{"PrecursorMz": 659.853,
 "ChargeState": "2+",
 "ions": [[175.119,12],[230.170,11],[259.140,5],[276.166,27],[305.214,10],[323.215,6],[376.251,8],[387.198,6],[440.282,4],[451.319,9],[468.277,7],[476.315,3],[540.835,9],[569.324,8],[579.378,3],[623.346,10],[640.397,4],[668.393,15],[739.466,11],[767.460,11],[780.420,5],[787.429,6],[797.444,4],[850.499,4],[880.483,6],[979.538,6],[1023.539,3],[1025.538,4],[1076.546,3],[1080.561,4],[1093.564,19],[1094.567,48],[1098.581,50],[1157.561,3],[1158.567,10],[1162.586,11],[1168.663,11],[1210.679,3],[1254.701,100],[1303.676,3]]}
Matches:
1. [+304.2071]-YTVVM[+15.9949]ETR [secure]
Mods: a TMTpro tag on the N-terminus and oxidation on M5 | Formula: C51[13C]7H96N12[15N]2O18S | Monoisotopic mass: 1317.6923 Da | Bonds covered: 6 of 7 | Protein match: Neutrophil cytosol factor 2 (Ncf2, O70145) | Location: 359-366 | Stretches of unproven order: M5-E6
Peaks accounted for:
- 175.12: y1
- 259.14: y2-17
- 276.17: y2
- 305.21: tag ion
- 387.20: y3-18
- 440.28: a1
- 468.28: b1
- 569.32: b2
- 640.40: a3
- 668.39: b3
- 739.47: a4
- 767.46: b4
- 787.43: y7-64
- 850.50: b5-64
- 979.54: b6-64

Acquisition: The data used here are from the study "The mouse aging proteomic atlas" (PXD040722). This sample is of Mus musculus origin. Conditions of this sample: strain: C57BL/6J; genotype: wild type; mixed in run: ages 6, 15, 24 and 30 months. Digestion enzyme: trypsin. Instrument for these spectra: Orbitrap Fusion Lumos.